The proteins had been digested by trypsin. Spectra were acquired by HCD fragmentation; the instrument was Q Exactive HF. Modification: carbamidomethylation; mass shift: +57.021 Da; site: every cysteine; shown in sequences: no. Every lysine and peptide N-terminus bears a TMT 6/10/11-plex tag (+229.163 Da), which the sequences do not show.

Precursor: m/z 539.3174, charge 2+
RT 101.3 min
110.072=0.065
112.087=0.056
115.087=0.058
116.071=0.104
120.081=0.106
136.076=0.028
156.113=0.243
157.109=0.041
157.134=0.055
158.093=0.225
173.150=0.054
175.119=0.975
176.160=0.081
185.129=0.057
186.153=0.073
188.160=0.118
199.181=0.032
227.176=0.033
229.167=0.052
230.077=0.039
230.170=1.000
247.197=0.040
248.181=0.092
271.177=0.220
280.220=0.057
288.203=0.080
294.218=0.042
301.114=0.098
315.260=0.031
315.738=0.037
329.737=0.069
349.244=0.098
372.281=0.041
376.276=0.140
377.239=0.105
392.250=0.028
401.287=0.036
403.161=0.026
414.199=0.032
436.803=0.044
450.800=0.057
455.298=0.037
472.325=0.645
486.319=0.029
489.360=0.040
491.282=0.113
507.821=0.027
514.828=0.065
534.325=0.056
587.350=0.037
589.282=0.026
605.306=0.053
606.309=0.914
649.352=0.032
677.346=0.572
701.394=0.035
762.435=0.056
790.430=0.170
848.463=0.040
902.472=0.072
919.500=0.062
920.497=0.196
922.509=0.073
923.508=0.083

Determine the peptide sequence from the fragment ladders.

Precursor: m/z 539.3174; charge: 2+; neutral mass: 1076.620 Da.

Take water plus a proton (19.018) as the start and read the y series from the C-terminus:
y1 175.119: +156.101 = R
y2 288.203: +113.084 = L/I
y3 401.287: +113.084 = L/I
y4 472.325: +71.038 = A
y5 587.350: +115.025 = D
y6 701.394: +114.044 = N
Remaining mass between the last y ion and MH+: 376.23 = F with the terminal +229.16

Here is the b series, read from the N-terminus and starting from a proton (1.007):
b1 377.239: +376.232 = F with the terminal +229.16
b2 491.282: +114.043 = N
b3 606.309: +115.027 = D
b4 677.346: +71.037 = A
b5 790.430: +113.084 = L/I
Last b -> MH+ - H2O (whole peptide): 269.19 = a gap consistent with L/I + R

The matching sequence is FNDAIIR, which has a calculated mass of 1076.618 Da. Note that the steps do not separate L from I.

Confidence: 99%
Peaks accounted for: R-17 immonium (112.09) | F immonium (120.08) | y1-18 (157.11) | internal AI-28 (157.13) | y1-17 (158.09) | y1 (175.12) | internal AI (185.13) | internal II-28 (199.18) | internal II (227.18) | internal ND (230.08) | cleaved tag (230.17) | y2-17 (271.18) | y2 (288.20) | internal NDA (301.11) | a1 (349.24) | b1 (377.24) | y3 (401.29) | internal NDAI (414.20) | y4-17 (455.30) | y4 (472.33) | b2 (491.28) | y5 (587.35) | b3-17 (589.28) | b3 (606.31) | a4 (649.35) | b4 (677.35) | y6 (701.39) | a5 (762.44) | b5 (790.43)